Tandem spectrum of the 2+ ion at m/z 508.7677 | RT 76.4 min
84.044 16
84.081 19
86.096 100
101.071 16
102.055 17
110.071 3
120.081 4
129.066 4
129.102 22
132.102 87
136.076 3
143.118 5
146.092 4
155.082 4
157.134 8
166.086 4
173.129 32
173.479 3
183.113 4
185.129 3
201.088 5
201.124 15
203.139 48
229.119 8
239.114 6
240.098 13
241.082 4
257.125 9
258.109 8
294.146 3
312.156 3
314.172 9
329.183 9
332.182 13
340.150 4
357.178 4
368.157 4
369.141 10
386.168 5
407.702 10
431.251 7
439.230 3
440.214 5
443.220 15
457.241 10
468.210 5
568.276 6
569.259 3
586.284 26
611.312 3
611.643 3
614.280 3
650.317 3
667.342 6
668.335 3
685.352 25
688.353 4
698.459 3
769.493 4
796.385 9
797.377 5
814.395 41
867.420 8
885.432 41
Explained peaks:
- y1, 132.102
- y2, 203.139
- y3, 332.182
- y4, 431.251
- y6, 688.353
- b2, 201.124
- b3, 329.183
- b4, 457.241
- b5, 586.284
- b6, 685.352
- b7, 814.395
- b8, 885.432
- y2-18, 185.129
- y3-18, 314.172
- b2-18, 183.113
- b3-17, 312.156
- b4-18, 439.230
- b4-17, 440.214
- b5-18, 568.276
- b5-17, 569.259
- b6-18, 667.342
- b7-18, 796.385
- b8-18, 867.420
- a2, 173.129
- internal EA, 201.088
- internal EV, 229.119
- internal QE-18, 240.098
- internal QQ, 257.125
- internal QE, 258.109
- internal QEV, 357.178
- internal QQE-18, 368.157
- internal QQE, 386.168
- immonium E-18, 84.044
- immonium L/I, 86.096
- immonium Q, 101.071
- immonium E, 102.055
Call: SLQQEVEAL
Reliability: 0.99
Mods: none; Chemical formula: C43H73N11O17; Precursor error: +2.2 ppm; Share of listed intensity explained: 79%; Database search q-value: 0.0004; Observed mass: 1015.521 Da; Order taken from the database: S1-L2

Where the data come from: Source organism: Homo sapiens. Conditions of this sample: run type: fraction series; strain: SK-N-MC expressing HLA-A*02:01; material: cells; health: Ewing sarcoma; treatment: interferon gamma; dose: 100 IU/mL; time: 24 h; extract: HLA class I peptides (bb7.2 immunoprecipitation); fraction: 3. The peptides were analyzed without enzymatic digestion. The instrument in this experiment was Orbitrap Fusion; ions were fragmented by HCD.